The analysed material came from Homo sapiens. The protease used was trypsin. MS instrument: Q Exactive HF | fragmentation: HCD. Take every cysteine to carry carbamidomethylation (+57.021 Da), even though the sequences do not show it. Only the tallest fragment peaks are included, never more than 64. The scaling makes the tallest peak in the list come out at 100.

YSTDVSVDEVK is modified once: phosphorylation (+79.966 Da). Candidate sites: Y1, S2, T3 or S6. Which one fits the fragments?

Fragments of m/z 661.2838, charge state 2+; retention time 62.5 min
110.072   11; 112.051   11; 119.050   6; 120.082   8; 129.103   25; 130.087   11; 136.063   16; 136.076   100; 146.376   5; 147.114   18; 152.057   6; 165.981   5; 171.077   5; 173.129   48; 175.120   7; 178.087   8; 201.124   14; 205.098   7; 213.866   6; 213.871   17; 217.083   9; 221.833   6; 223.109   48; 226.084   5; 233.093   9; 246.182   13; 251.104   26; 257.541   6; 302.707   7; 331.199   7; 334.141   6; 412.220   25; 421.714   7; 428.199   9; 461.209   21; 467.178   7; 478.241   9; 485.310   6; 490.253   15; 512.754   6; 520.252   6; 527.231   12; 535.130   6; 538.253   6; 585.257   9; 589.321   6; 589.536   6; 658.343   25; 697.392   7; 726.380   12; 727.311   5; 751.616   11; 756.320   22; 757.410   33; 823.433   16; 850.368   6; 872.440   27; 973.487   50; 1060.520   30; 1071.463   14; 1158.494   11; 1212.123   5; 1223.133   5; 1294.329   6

A modification at S6 accounts for y7++ at 428.199, b4+ at 467.178 and y6+ at 756.320, whereas one at T3 does not. For b2+ at 251.104, y6+ at 756.320 and y9+ at 1071.463, S6 gives a match and placement on S2 gives none. Compatible with b2+ at 251.104, y6+ at 756.320 and y9+ at 1071.463: S6. Not compatible: Y1. Modification site S6, peptide YSTDVS[+79.9663]VDEVK.

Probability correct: 99%
Annotation: 147.11 y1+, 246.18 y2+, 490.25 y4+, 589.32 y5+, 756.32 y6+, 428.20 y7++, 1071.46 y9+, 1158.49 y10+, 251.10 b2+, 467.18 b4+, 129.10 y1-H2O+, 130.09 y1-NH3+, 658.34 y6-H3PO4+, 757.41 y7-H3PO4+, 872.44 y8-H3PO4+, 973.49 y9-H3PO4+, 527.23 y9-H2O++, 1060.52 y10-H3PO4+, 233.09 b2-H2O+, 334.14 b3-H2O+, 223.11 a2+, 217.08 internal TD, 136.08 immonium Y